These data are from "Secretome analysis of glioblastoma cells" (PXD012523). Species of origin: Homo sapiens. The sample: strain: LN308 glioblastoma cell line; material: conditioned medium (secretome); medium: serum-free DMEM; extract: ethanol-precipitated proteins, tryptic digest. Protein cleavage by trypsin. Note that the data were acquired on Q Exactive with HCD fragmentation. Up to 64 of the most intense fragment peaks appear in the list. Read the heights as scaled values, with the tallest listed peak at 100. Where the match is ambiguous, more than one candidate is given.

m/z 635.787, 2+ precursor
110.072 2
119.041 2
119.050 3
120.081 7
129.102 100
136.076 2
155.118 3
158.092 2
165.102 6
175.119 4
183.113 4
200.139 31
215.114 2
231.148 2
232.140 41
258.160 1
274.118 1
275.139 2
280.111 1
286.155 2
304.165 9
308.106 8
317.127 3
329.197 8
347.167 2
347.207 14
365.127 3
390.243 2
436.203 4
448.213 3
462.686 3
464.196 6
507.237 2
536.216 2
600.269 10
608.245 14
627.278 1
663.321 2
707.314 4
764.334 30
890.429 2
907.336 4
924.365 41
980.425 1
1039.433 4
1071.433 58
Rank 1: AKFC[+57.0215]GVC[+57.0215]TDGR (prob. 99%)
Elemental formula: C51H83N17O17S2
Share of listed intensity explained: 70%
Backbone bonds with an ion: 10 of 10
Organism: Homo sapiens
Precursor neutral mass: 1269.559 Da
Residues whose order the peaks leave open: none
Peak identities:
120.081  imm F
158.092  y1-17
175.119  y1
183.113  b2-17
200.139  b2
215.114  y2-17
232.140  y2
274.118  b5-17^2
280.111  FC[+57.0215]-28 internal
308.106  FC[+57.0215] internal
317.127  C[+57.0215]GV internal
329.197  b3-18
347.167  y3
347.207  b3
365.127  FC[+57.0215]G internal
436.203  KFC[+57.0215] internal
448.213  y4
462.686  y8^2
464.196  FC[+57.0215]GV internal
507.237  b4
536.216  y9^2
600.269  y10^2
608.245  y5
627.278  parent-17^2
663.321  b6
707.314  y6
764.334  y7
907.336  y8-17
924.365  y8
1039.433  b9
1071.433  y9